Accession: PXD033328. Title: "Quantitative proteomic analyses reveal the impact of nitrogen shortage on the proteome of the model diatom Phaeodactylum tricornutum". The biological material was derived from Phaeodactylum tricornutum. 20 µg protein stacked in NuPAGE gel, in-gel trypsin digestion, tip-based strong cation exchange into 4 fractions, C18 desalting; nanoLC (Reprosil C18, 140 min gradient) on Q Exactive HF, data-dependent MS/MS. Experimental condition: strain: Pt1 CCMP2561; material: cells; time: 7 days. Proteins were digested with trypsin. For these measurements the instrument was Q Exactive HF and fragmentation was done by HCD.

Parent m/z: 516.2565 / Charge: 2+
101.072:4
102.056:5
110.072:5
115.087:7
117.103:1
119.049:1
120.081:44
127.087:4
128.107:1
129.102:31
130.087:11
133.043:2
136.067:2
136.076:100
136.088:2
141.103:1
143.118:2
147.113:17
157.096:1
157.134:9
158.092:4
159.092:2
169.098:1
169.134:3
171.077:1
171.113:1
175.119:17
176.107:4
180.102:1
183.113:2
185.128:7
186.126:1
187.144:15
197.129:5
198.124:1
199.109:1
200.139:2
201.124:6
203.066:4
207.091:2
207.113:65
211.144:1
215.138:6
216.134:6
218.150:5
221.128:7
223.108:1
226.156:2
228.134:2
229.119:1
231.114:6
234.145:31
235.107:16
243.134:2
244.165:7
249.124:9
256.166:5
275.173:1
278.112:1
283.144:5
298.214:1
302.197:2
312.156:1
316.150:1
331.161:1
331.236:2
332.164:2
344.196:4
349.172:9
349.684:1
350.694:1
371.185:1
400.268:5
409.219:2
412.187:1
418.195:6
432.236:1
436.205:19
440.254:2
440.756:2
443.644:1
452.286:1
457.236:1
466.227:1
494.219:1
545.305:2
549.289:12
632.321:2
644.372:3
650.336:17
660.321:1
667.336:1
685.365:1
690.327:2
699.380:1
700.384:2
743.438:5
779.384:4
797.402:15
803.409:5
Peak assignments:
147.113: y1
234.145: y2
349.172: y3
436.205: y4
549.289: y5
650.336: y6
797.402: y7
235.107: b2
129.102: y1-H2O
130.087: y1-NH3
216.134: y2-H2O
331.161: y3-H2O
418.195: y4-H2O
632.321: y6-H2O
207.113: a2
183.113: internal LS-H2O
187.144: internal TL-CO
197.129: internal TL-H2O
201.124: internal LS
203.066: internal SD
215.138: internal TL
221.128: internal FT-CO
231.114: internal FT-H2O
249.124: internal FT
316.150: internal LSD
412.187: internal YFT
120.081: immonium F
136.076: immonium Y
First choice: AYFTLSDSK
Confidence: 99%
Chemical formula: C47H70N10O16
Error: +1.3 ppm
Share of listed intensity explained: 71%
Cleavages seen: 7 of 8
Measured neutral mass: 1030.498 Da
Order not shown by the fragments: A1-Y2